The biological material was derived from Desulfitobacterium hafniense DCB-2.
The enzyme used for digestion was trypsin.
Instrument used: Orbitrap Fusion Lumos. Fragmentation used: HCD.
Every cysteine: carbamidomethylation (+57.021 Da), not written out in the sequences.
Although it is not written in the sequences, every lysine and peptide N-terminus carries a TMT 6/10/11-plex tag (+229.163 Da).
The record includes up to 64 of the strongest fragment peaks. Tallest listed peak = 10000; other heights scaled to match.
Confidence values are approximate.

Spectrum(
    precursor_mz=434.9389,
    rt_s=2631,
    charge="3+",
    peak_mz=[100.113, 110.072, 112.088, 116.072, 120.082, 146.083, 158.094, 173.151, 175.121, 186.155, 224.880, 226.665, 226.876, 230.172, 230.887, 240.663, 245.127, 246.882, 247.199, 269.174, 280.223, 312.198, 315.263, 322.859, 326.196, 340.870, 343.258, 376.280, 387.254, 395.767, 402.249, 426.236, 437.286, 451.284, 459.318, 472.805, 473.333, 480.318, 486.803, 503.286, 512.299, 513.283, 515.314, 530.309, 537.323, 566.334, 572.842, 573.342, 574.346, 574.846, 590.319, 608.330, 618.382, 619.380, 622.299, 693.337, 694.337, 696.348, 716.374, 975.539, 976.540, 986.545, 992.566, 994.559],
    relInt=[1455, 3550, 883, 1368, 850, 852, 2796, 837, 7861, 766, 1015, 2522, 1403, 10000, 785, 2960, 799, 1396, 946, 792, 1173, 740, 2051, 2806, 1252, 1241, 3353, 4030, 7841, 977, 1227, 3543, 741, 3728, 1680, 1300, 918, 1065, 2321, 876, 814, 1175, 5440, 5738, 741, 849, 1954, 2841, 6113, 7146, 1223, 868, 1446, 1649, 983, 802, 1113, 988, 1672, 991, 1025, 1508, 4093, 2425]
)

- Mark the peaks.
  y1 +R (175.121), y4 +AGV (402.249), y5 +Q (530.309), y7 +AD (716.374), b3²⁺ +KAD (387.254), b4²⁺ +Q (451.284), b5²⁺ +A (486.803), b6²⁺ +G (515.314), y1-NH3 (158.094), y5-NH3 (513.283), immonium R-NH3 (112.088), intact tag (230.172)

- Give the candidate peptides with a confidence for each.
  {"KADQAGVR": "99%"}